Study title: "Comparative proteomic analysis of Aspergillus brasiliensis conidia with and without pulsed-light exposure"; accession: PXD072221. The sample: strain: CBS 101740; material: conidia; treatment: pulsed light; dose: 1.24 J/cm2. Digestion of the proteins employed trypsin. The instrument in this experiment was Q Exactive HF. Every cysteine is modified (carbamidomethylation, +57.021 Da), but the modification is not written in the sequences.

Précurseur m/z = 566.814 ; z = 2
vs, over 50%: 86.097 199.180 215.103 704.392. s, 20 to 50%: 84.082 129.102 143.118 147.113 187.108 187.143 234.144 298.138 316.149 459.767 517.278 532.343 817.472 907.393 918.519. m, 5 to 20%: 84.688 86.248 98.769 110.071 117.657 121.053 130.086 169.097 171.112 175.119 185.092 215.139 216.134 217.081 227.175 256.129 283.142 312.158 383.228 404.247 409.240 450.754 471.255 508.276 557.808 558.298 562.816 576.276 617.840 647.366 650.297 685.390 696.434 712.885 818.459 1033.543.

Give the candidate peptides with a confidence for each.
VDTLGDKGLSK (confidence 99%)

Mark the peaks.
K-NH3 immonium at 84.082; L/I immonium at 86.097; y1-H2O at 129.102; y1-NH3 at 130.086; int(LG-CO) at 143.118; y1 at 147.113; int(LG) at 171.112; a2 at 187.108; int(TL-CO) at 187.143; b2 at 215.103; int(TL) at 215.139; y2-H2O at 216.134; int(DT) at 217.081; y2 at 234.144; b3-H2O at 298.138; b3 at 316.149; y4 at 404.247; y8(2+) at 409.240; y9-H2O(2+) at 450.754; y9(2+) at 459.767; y10-H2O(2+) at 508.276; y10(2+) at 517.278; y5 at 532.343; prec-H2O(2+) at 557.808; prec-NH3(2+) at 558.298; y6 at 647.366; y7 at 704.392; y8 at 817.472; y9 at 918.519; y10 at 1033.543

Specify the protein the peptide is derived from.
Pathogenesis associated protein Cap20 (ASPBRDRAFT_44872, A0A1L9UG54), residues 82 to 92.

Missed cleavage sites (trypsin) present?
1, located after K7.

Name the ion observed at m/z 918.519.
You are looking at y9 at m/z 918.519, which corresponds to the last 9 residues (TLGDKGLSK), charge 1+.